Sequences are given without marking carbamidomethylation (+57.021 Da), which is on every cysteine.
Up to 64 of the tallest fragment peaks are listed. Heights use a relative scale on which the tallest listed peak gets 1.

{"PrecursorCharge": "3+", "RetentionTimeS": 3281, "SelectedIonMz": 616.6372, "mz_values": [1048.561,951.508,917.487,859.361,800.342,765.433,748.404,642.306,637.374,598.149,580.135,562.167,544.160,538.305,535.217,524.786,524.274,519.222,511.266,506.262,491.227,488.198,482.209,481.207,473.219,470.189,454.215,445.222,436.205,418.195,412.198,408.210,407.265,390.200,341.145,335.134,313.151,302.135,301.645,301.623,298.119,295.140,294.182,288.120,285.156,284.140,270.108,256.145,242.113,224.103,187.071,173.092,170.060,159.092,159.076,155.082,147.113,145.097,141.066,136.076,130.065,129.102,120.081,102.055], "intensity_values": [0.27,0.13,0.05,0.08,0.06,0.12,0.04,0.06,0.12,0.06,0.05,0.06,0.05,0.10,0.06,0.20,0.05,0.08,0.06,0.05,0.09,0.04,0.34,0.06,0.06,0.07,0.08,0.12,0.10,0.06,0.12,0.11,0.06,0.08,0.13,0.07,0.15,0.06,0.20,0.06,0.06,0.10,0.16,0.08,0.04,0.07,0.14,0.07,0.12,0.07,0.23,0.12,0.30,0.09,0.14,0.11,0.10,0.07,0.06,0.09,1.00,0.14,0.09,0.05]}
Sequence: GETAEPGSAPWQVMLFK 99%
Theoretical neutral mass: 1846.8924 Da
Cleavages seen: 11 of 16
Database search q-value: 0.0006
Measured neutral mass: 1846.890 Da
Assignments: y_1 (147.113); y_2 (294.182); y_3 (407.265); y_4 (538.305); y_5 (637.374); y_6 (765.433); y_7 (951.508); y_8 (1048.561); y_8 2+ (524.786); b_2 (187.071); b_3 (288.120); b_5 (488.198); b_9 (800.342); y_1-H2O (129.102); y_6-NH3 (748.404); b_3-H2O (270.108); b_4-H2O (341.145); b_5-H2O (470.189); a_2 (159.076); internal-PGS-H2O (224.103); internal-PGS (242.113); internal-ETA (302.135); internal-PGSA (313.151); internal-PWQ (412.198); internal-PWQV (511.266); internal-PWQVM (642.306); imm(E) (102.055); imm(F) (120.081); imm(W) (159.092)

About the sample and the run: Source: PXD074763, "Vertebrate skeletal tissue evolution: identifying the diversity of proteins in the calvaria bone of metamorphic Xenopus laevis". Species: Xenopus laevis. Recorded for this sample: material: calvaria bone (frontoparietal); time: stage NF60 (metamorphic tadpole). The sample was digested using trypsin. The instrument was Q Exactive HF-X, and the fragmentation method was HCD.